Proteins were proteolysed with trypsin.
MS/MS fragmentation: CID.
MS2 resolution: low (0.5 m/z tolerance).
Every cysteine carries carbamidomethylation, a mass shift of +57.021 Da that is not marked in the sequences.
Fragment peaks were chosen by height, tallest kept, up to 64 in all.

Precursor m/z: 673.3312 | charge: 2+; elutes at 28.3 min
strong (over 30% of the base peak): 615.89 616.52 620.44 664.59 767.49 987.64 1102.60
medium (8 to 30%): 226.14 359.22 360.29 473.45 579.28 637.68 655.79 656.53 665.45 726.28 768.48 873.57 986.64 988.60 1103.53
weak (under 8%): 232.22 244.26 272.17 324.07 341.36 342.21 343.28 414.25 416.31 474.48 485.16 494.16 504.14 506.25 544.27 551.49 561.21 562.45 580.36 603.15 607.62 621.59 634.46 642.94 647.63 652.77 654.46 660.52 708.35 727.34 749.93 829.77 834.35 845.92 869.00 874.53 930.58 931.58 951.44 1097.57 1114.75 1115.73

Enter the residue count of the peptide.
Residues: 11.

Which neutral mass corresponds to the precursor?
Computed: 1344.648 Da. Method: (m/z − 1.00728) × 2.

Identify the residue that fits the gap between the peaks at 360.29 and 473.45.
The observed gap, 113.16, agrees with the residue mass of leucine or isoleucine (L/I), 113.08.

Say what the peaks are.
232.22 -> y2 +GR, 360.29 -> y3 +Q, 473.45 -> y4 +I, 620.44 -> y5 +F, 767.49 -> y6 +F, 930.58 -> y7 +Y, 987.64 -> y8 +G, 1102.60 -> y9 +D, 615.89 -> y10(2+) +K, 244.26 -> b2 +DK, 359.22 -> b3 +D, 416.31 -> b4 +G, 579.28 -> b5 +Y, 726.28 -> b6 +F, 873.57 -> b7 +F, 986.64 -> b8 +I, 1114.75 -> b9 +Q, 226.14 -> b2-H2O, 341.36 -> b3-H2O, 708.35 -> b6-H2O, 1097.57 -> b9-NH3, 664.59 -> precursor-H2O(2+), 474.48 -> y4+i, 580.36 -> b5+i, 621.59 -> y5+i, 727.34 -> b6+i, 768.48 -> y6+i, 874.53 -> b7+i, 931.58 -> y7+i, 988.60 -> y8+i, 1103.53 -> y9+i, 1115.73 -> b9+i

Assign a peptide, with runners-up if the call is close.
DKDGYFFIQGR [secure, 99%]

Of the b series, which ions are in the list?
b2, b3, b4, b5, b6, b7, b8 and b9.

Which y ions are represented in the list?
y2, y3, y4, y5, y6, y7, y8, y9 and y10.